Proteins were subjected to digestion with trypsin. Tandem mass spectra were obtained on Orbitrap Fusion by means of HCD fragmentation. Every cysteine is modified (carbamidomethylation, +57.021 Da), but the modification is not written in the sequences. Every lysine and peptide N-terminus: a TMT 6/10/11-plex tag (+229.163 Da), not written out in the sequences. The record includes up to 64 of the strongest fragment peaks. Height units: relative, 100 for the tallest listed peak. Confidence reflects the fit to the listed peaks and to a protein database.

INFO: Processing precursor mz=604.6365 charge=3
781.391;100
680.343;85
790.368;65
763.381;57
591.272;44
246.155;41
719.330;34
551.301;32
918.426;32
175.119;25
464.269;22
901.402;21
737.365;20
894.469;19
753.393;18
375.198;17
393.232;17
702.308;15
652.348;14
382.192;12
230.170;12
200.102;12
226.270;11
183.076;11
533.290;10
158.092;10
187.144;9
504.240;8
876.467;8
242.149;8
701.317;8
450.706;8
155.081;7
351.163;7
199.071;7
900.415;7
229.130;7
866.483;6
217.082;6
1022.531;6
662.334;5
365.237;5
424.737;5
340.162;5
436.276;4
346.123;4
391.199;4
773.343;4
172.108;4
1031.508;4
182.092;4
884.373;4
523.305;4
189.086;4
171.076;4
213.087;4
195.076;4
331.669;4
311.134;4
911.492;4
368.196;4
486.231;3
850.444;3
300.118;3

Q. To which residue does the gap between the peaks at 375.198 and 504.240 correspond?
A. Peak-to-peak difference 129.042; matches glutamate (E), residue mass 129.043.

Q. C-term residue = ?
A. Arginine (R).

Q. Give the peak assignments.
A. [(175.12, "y1 +R"), (246.16, "y2 +A"), (375.20, "y3 +E"), (504.24, "y4 +E"), (591.27, "y5 +S"), (719.33, "y6 +Q"), (790.37, "y7 +A"), (918.43, "y8 +Q"), (1031.51, "y9 +L"), (393.23, "b1 +Y"), (464.27, "b2 +A"), (551.30, "b3 +S"), (680.34, "b4 +E"), (781.39, "b5 +T"), (894.47, "b6 +L"), (1022.53, "b7 +Q"), (158.09, "y1-NH3"), (229.13, "y2-NH3"), (486.23, "y4-H2O"), (701.32, "y6-H2O"), (702.31, "y6-NH3"), (351.16, "y6-H2O(2+)"), (773.34, "y7-NH3"), (900.42, "y8-H2O"), (901.40, "y8-NH3"), (533.29, "b3-H2O"), (662.33, "b4-H2O"), (763.38, "b5-H2O"), (876.47, "b6-H2O"), (365.24, "a1"), (436.28, "a2"), (523.31, "a3"), (652.35, "a4"), (753.39, "a5"), (866.48, "a6"), (172.11, "internal QA-CO"), (189.09, "internal SE-CO"), (199.07, "internal SE-H2O"), (200.10, "internal QA"), (217.08, "internal SE"), (242.15, "internal LQ"), (346.12, "internal SEE"), (230.17, "whole tag")]

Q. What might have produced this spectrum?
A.
#1 YASETLQAQSEEAR [very strong]